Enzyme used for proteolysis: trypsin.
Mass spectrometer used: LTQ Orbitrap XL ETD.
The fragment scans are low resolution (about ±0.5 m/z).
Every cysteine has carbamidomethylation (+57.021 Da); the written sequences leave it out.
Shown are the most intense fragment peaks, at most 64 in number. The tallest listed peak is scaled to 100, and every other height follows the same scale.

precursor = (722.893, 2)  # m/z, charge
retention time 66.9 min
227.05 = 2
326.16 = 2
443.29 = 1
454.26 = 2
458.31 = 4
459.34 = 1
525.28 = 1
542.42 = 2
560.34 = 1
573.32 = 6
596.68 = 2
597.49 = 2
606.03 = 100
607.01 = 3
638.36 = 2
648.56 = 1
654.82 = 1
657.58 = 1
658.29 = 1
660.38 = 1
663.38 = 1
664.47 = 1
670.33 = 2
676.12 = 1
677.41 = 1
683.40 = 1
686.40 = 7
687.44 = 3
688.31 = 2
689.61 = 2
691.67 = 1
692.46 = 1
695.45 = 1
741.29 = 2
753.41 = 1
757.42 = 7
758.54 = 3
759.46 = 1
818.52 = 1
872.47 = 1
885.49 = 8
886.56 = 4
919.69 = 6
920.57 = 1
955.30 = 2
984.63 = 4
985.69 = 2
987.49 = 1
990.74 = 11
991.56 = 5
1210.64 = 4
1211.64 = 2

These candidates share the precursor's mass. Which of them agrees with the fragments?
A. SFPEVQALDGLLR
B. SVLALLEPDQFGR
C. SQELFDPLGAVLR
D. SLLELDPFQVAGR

The peptide is SFPEVQALDGLLR (A). b and y ions matched to peaks: 14 for A, 2 for B, 2 for C and 2 for D.

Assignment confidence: 0.99
Peak annotations: 458.31 y4, 459.34 y4 13C, 573.32 y5, 606.03 y11^2+, 686.40 y6, 687.44 y6 13C, 688.31 b6, 741.29 b7-H2O, 757.42 y7, 758.54 y7 13C, 885.49 y8, 886.56 y8 13C, 984.63 y9, 985.69 y9 13C, 1210.64 y11, 1211.64 y11 13C